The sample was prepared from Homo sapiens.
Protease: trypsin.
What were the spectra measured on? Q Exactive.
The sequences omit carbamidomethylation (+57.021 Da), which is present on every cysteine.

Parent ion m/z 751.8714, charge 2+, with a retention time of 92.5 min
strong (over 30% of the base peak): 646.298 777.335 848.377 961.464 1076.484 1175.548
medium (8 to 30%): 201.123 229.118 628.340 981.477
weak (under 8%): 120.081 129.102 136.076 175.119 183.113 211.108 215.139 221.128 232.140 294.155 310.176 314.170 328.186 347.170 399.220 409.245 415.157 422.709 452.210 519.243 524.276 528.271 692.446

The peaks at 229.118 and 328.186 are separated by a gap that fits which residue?
A gap of 99.068 fits valine (V), residue mass 99.068.

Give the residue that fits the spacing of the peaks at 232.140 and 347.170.
Difference 115.030, in line with aspartate (D) (residue mass 115.027).

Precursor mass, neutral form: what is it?
It comes to 1501.728 Da, via (m/z − 1.00728) × 2.

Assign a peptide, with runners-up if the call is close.
EVVVDLAMPMADGR 0.99

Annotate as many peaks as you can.
* 175.119 = y(1) +R
* 232.140 = y(2) +G
* 347.170 = y(3) +D
* 646.298 = y(6) +PMA
* 777.335 = y(7) +M
* 848.377 = y(8) +A
* 961.464 = y(9) +L
* 1076.484 = y(10) +D
* 1175.548 = y(11) +V
* 229.118 = b(2) +EV
* 328.186 = b(3) +V
* 211.108 = b(2)-H2O
* 310.176 = b(3)-H2O
* 409.245 = b(4)-H2O
* 524.276 = b(5)-H2O
* 201.123 = a(2)
* 314.170 = int(VVD)